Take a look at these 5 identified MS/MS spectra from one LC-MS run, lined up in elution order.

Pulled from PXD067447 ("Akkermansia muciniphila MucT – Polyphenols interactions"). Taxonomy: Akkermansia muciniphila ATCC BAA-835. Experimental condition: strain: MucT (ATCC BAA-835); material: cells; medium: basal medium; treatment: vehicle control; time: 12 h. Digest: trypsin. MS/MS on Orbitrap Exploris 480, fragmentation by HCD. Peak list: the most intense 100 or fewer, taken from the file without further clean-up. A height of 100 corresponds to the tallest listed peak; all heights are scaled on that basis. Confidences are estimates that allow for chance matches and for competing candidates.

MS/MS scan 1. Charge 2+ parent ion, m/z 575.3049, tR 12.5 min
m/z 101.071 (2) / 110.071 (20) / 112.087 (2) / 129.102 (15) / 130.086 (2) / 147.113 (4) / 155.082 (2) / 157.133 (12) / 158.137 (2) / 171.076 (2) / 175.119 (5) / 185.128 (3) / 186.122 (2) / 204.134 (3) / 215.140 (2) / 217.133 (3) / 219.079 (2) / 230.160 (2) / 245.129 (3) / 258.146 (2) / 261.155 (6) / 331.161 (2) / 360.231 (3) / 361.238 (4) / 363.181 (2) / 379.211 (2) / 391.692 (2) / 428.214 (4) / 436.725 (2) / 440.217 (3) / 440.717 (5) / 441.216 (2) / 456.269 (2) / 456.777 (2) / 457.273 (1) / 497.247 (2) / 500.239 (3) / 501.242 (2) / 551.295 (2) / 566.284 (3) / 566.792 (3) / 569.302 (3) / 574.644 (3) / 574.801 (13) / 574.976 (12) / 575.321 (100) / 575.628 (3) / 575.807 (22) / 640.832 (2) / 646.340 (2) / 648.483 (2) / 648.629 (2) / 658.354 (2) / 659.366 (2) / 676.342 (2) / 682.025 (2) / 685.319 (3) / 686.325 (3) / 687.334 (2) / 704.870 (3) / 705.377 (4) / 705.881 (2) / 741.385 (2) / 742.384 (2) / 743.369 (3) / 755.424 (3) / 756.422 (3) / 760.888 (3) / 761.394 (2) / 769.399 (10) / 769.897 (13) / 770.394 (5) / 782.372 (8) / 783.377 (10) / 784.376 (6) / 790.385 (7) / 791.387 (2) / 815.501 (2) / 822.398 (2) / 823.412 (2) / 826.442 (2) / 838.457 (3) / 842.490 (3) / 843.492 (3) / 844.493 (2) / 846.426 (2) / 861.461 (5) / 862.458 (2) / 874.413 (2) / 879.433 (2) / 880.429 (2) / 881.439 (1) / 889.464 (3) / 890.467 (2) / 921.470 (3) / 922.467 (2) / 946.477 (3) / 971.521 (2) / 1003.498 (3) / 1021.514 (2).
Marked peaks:
mz,ion
147.113,y1
204.134,y2
261.155,y3
676.342,b6
790.385,b7
946.477,b9
1003.498,b10
129.102,y1-H2O
130.086,y1-NH3
186.122,y2-H2O
112.087,imm(R-NH3)
791.387,b7 M+1
Match: ARVEGYNVGGK (90%)
Molecular formula: C49H80N16O16
Protein match: Peptidoglycan glycosyltransferase (Amuc_0652, B2UPL2)
Protein positions: 589-599
Species: Akkermansia muciniphila
Neutral mass: 1148.595 Da
Stretches of unproven order: A1-Y6
Probably co-isolated: ALEKRPFPPGQHGMR, charge 3, m/z 574.30; its peaks: y1 175.119, b2 185.128, y3 363.181, y4 500.239, y6 685.319, y7 782.372, b7 842.490

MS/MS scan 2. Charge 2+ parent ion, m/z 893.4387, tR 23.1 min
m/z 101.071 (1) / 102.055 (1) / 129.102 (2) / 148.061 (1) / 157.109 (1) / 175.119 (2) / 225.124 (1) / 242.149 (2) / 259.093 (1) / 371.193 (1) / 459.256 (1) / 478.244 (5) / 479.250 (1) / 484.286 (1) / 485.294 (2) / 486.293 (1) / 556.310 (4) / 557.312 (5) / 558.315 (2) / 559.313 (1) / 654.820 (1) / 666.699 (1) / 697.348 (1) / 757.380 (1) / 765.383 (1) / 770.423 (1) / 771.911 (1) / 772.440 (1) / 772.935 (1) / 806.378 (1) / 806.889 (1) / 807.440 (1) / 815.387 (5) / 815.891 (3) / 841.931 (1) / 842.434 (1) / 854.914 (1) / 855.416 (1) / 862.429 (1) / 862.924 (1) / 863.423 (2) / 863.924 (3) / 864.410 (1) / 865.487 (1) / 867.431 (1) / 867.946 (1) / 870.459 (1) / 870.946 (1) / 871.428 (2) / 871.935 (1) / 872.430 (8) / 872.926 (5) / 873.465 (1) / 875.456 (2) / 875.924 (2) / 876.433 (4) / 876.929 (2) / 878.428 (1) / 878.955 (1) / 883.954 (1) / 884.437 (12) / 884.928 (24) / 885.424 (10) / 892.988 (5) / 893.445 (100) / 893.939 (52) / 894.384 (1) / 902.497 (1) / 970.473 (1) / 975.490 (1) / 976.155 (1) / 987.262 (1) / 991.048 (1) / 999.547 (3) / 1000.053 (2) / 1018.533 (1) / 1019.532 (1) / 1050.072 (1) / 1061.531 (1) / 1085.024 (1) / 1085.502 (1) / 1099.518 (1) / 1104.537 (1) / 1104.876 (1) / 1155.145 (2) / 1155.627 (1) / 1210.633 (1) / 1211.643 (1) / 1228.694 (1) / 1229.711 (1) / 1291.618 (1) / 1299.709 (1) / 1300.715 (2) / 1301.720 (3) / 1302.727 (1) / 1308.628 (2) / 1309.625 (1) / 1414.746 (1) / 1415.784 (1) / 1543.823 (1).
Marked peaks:
mz,ion
175.119,y1
478.244,y4
970.473,y8
1099.518,y9
815.387,y13 2+
1308.628,b10
654.820,b10 2+
806.378,b13 2+
157.109,y1-H2O
806.889,y13-NH3 2+
556.310,b4-NH3
1291.618,b10-NH3
884.437,parent-H2O 2+
884.928,parent-NH3 2+
893.445,parent 2+
102.055,imm(E)
479.250,y4 M+1
815.891,y13 2+ M+1
885.424,parent-NH3 2+ M+1
893.939,parent 2+ M+1
1309.625,b10 M+1
Match: RPYRNETYLDLCSR (90%)
Molecular formula: C76H120N24O24S
Protein match: tRNA-2-methylthio-N(6)-dimethylallyladenosine synthase (miaB, B2UQE7)
Protein positions: 293-306
Species: Akkermansia muciniphila
Neutral mass: 1784.863 Da
Stretches of unproven order: P2-N5, T7-D10, L11-S13

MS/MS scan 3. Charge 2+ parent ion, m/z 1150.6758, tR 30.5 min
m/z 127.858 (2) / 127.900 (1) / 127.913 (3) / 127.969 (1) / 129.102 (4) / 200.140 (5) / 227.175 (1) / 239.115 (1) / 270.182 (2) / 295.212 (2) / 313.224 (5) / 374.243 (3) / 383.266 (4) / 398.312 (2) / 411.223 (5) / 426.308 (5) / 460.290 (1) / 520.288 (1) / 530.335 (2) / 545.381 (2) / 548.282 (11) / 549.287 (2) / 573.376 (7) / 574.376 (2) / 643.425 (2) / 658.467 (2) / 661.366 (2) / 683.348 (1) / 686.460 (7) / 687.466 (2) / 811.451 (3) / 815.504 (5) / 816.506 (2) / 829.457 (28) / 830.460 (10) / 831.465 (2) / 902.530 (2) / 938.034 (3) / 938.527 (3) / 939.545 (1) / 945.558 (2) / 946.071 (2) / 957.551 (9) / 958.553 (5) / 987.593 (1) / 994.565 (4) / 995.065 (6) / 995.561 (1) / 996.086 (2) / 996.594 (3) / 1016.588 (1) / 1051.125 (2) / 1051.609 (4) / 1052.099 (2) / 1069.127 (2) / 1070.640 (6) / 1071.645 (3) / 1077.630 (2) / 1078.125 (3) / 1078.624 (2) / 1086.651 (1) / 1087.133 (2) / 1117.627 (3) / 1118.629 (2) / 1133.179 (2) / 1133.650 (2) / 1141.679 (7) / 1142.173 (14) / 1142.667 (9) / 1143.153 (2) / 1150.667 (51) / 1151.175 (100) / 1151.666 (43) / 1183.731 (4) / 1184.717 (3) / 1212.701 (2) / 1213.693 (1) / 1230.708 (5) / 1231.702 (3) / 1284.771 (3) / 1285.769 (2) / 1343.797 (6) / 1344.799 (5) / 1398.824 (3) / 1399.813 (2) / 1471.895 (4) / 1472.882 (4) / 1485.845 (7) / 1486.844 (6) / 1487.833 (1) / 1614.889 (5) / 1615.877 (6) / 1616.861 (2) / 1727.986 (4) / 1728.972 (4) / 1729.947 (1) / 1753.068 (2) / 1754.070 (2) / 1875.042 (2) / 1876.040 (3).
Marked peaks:
mz,ion
411.223,y3
548.282,y4
661.366,y5
829.457,y7
957.551,y8
1070.640,y9
1183.731,y10
1284.771,y11
1398.824,y12
1485.845,y13
1614.889,y14
1727.986,y15
1875.042,y16
938.034,y16 2+
994.565,y17 2+
200.140,b2
313.224,b3
426.308,b4
573.376,b5
686.460,b6
815.504,b7
902.530,b8
1016.588,b9
1117.627,b10
1230.708,b11
1343.797,b12
1471.895,b13
1753.068,b16
945.558,b17 2+
996.086,b18 2+
1077.630,b19 2+
129.102,y1-H2O
811.451,y7-H2O
939.545,y8-H2O
295.212,b3-H2O
1212.701,b11-H2O
398.312,a4
545.381,a5
658.467,a6
1141.679,parent-H2O 2+
1142.173,parent-NH3 2+
1150.667,parent 2+
227.175,IL internal
239.115,HT internal
374.243,ILF internal
520.288,PAIHT internal
683.348,PAIHTY internal
549.287,y4 M+1
574.376,b5 M+1
687.466,b6 M+1
816.506,b7 M+1
830.460,y7 M+1
831.465,y7 M+2
958.553,y8 M+1
995.065,y17 2+ M+1
995.561,y17 2+ M+2
996.594,b18 2+ M+1
1071.645,y9 M+1
1078.125,b19 2+ M+1
1078.624,b19 2+ M+2
1118.629,b10 M+1
1142.667,parent-NH3 2+ M+1
1151.175,parent 2+ M+1
1231.702,b11 M+1
1285.769,y11 M+1
1344.799,b12 M+1
1486.844,y13 M+1
1754.070,b16 M+1
1876.040,y16 M+1
Match: AKILFLESNTLLKPAIHTYK (99%)
Molecular formula: C109H178N26O28
Protein match: Transcriptional regulator, MarR family with acetyltransferase activity (Amuc_0834, B2UQD2)
Protein positions: 272-291
Species: Akkermansia muciniphila
Neutral mass: 2299.337 Da
Stretches of unproven order: A1-K2, P14-A15

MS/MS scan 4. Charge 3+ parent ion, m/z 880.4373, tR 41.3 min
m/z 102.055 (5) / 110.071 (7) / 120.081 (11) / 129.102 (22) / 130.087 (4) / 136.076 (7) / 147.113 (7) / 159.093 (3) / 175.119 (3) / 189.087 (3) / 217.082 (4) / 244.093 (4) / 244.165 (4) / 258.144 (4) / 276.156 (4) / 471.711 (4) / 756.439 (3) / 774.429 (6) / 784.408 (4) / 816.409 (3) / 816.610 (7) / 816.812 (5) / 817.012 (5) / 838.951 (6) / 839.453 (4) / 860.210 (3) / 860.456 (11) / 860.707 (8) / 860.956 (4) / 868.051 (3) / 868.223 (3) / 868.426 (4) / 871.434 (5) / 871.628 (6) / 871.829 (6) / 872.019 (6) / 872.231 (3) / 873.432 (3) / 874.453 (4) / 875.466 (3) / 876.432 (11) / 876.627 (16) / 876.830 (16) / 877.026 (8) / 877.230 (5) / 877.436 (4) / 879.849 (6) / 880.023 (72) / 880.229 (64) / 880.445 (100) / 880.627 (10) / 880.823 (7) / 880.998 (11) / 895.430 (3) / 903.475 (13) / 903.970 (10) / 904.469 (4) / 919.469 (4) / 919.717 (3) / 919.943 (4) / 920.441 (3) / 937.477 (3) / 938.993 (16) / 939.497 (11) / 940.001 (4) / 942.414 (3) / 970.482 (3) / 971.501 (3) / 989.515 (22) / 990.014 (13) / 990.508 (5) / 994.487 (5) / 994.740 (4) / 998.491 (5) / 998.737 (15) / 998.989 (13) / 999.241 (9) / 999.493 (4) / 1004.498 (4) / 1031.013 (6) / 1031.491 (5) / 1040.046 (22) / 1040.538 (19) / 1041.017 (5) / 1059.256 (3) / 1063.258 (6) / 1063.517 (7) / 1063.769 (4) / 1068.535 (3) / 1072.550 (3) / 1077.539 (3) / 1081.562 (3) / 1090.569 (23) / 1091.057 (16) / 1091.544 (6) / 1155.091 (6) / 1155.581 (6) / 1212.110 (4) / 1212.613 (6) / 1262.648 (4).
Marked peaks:
mz,ion
175.119,y1
774.429,y14 2+
838.951,y15 2+
903.475,y16 2+
938.993,y17 2+
989.515,y18 2+
1040.046,y19 2+
1090.569,y20 2+
1155.091,y21 2+
1212.110,y22 2+
217.082,b2
1081.562,y20-H2O 2+
189.087,a2
102.055,imm(E)
120.081,imm(F)
839.453,y15 2+ M+1
903.970,y16 2+ M+1
904.469,y16 2+ M+2
939.497,y17 2+ M+1
940.001,y17 2+ M+2
990.014,y18 2+ M+1
990.508,y18 2+ M+2
1212.613,y22 2+ M+1
Match: SENETTTAEETAVTTLARFEVPSR (90%)
Molecular formula: C110H179N31O44
Protein match: DNA-directed RNA polymerase subunit alpha (rpoA, B2UL53)
Protein positions: 2-25
Species: Akkermansia muciniphila
Neutral mass: 2638.290 Da
Stretches of unproven order: S1-E2, T11-S23

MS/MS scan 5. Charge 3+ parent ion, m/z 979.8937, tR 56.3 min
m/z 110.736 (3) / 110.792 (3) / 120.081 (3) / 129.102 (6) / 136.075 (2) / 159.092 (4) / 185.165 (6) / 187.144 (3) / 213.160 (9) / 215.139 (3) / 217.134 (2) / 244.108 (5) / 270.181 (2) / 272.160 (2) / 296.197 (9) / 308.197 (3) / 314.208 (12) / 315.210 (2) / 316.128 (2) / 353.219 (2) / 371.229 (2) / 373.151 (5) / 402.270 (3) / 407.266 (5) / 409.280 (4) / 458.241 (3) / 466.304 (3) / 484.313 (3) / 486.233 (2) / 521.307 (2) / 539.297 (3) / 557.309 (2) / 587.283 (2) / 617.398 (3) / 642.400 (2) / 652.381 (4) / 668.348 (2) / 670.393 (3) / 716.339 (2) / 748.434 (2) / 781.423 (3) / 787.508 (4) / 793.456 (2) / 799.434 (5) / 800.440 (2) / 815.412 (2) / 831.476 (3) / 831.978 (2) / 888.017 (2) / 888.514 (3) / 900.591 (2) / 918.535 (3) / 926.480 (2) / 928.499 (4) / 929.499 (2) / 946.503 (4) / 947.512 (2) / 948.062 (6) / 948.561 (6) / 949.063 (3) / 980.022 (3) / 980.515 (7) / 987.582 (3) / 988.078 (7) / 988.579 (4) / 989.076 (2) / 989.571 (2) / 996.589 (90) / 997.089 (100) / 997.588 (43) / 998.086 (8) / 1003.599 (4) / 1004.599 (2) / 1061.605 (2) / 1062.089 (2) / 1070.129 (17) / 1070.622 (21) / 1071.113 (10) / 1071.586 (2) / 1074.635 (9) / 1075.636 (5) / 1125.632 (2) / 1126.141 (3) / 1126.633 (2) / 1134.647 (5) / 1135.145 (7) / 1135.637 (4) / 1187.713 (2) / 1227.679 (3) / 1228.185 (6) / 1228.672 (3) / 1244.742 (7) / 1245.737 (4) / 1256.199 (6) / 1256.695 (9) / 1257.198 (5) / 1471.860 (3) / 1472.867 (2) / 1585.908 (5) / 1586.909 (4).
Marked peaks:
mz,ion
402.270,y4
617.398,y6
787.508,y8
900.591,y9
1003.599,y10
1074.635,y11
1187.713,y12
1244.742,y13
1471.860,y16
1585.908,y17
793.456,y17 2+
948.062,y20 2+
996.589,y21 2+
1070.129,y22 2+
1134.647,y23 2+
1227.679,y24 2+
1256.199,y25 2+
213.160,b2
314.208,b3
484.313,b5
670.393,b6
799.434,b7
946.503,b8
129.102,y1-H2O
987.582,y21-H2O 2+
988.078,y21-NH3 2+
1061.605,y22-NH3 2+
1125.632,y23-H2O 2+
296.197,b3-H2O
409.280,b4-H2O
466.304,b5-H2O
652.381,b6-H2O
781.423,b7-H2O
928.499,b8-H2O
185.165,a2
642.400,a6
187.144,LT-CO internal
215.139,LT internal
244.108,GW internal
272.160,TLG internal
308.197,PPL internal
316.128,WE internal
371.229,LGLS internal
373.151,GWE internal
407.266,PPLV internal
458.241,TLGW internal
486.233,LGWE internal
521.307,PPLVN internal
120.081,imm(F)
159.092,imm(W)
315.210,b3 M+1
800.440,b7 M+1
929.499,b8-H2O M+1
947.512,b8 M+1
948.561,y20 2+ M+1
949.063,y20 2+ M+2
988.579,y21-NH3 2+ M+1
989.076,y21-NH3 2+ M+2
989.571,y21-NH3 2+ M+3
997.089,y21 2+ M+1
997.588,y21 2+ M+2
998.086,y21 2+ M+3
1004.599,y10 M+1
1070.622,y22 2+ M+1
1075.636,y11 M+1
1126.141,y23-H2O 2+ M+1
1126.633,y23-H2O 2+ M+2
1135.145,y23 2+ M+1
1135.637,y23 2+ M+2
1228.185,y24 2+ M+1
1245.737,y13 M+1
1256.695,y25 2+ M+1
1257.198,y25 2+ M+2
1472.867,y16 M+1
1586.909,y17 M+1
Match: VLTLGWEFPPLVNGGLGIACLGLSKALAK (99%)
Molecular formula: C138H225N33O35S
Protein match: starch synthase (Amuc_1869, B2UN72)
Protein positions: 6-34
Species: Akkermansia muciniphila
Neutral mass: 2936.659 Da
Stretches of unproven order: V1-L2, P10-V12, G14-L16, G22-L23, S24-K25, A26-K29